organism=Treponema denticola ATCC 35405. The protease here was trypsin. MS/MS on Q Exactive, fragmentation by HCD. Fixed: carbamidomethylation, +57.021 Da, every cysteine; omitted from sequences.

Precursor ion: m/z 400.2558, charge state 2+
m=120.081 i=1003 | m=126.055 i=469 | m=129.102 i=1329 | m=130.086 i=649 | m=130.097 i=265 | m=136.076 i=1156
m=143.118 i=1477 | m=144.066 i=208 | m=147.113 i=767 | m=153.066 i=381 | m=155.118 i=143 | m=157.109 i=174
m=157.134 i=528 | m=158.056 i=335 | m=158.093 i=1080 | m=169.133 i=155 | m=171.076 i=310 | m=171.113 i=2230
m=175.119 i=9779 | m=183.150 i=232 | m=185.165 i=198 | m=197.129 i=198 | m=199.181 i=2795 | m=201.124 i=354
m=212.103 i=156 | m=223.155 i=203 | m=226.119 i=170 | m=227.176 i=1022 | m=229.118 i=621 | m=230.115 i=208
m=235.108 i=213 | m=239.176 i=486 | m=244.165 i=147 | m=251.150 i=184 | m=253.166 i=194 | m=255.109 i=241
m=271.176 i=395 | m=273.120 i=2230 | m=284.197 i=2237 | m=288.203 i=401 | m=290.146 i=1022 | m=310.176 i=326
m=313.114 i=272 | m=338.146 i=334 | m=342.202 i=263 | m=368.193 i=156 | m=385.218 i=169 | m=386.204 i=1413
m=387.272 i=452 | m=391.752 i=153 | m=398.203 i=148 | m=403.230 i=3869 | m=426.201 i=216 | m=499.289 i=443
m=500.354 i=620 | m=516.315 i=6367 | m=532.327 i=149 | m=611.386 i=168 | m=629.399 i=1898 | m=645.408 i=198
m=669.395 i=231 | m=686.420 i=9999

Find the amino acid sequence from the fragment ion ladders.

At charge 2+, a precursor m/z of 400.2558 gives a neutral mass of 798.497 Da.

The y-ion series, read from the C-terminus, with a start of 19.018 (water plus a proton):
y1 175.119: +156.101 = R
y2 290.146: +115.027 = D
y3 403.230: +113.084 = L/I
y4 516.315: +113.085 = L/I
y5 629.399: +113.084 = L/I
y6 686.420: +57.021 = G
Subtracting the last y ion from MH+: 113.08 = L/I

The b series is read from the N-terminus and starts from a proton (1.007):
b2 171.113: +170.106 = a gap consistent with A + V, or G + L/I
b3 284.197: +113.084 = L/I

The matching sequence is IGIIIDR, which has a calculated mass of 798.496 Da. Note that the steps do not separate L from I.

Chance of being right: 0.99
Ions assigned:
175.119: y(1)
290.146: y(2)
403.230: y(3)
516.315: y(4)
629.399: y(5)
686.420: y(6)
171.113: b(2)
284.197: b(3)
157.109: y(1)-H2O
158.093: y(1)-NH3
273.120: y(2)-NH3
385.218: y(3)-H2O
386.204: y(3)-NH3
499.289: y(4)-NH3
611.386: y(5)-H2O
669.395: y(6)-NH3
143.118: a(2)
199.181: internal II-CO
201.124: internal ID-CO
227.176: internal II
229.118: internal ID
342.202: internal IID